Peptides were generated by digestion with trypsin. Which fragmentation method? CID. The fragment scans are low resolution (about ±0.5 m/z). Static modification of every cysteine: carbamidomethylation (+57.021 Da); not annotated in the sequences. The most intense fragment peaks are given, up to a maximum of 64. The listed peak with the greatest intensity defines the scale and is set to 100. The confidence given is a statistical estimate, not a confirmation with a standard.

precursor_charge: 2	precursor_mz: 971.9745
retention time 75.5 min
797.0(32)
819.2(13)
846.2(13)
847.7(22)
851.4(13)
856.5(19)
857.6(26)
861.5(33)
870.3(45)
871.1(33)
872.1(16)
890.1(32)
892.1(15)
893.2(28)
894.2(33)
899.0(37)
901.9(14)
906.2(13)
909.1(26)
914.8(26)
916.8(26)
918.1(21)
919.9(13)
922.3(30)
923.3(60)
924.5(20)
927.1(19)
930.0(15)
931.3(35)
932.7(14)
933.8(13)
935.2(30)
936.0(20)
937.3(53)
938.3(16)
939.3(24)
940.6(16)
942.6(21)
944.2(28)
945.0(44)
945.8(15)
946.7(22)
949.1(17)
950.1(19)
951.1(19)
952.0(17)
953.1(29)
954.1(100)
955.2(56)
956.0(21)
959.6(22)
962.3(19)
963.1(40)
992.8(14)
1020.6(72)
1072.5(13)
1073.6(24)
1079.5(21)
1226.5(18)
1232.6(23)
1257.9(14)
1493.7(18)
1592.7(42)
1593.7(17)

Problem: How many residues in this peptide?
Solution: The peptide is 17 residues long.

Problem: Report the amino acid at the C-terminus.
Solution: Q, that is, glutamine.

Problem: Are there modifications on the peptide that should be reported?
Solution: No modification to report.

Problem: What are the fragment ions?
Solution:
797.0  b14++
870.3  b15++
893.2  y15++
899.0  b16++
923.3  y8
924.5  y8 isotope
963.1  precursor-H2O++
1020.6  b9
1079.5  y9
1226.5  y10
1232.6  b11
1493.7  b13
1592.7  b14
1593.7  b14 isotope

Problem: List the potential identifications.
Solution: TGPYGQIFRPDNFVFGQ
Confidence in the match: confident

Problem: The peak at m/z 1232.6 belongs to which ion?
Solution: The peak at m/z 1232.6 is b11: the first 11 residues (TGPYGQIFRPD), charge 1+.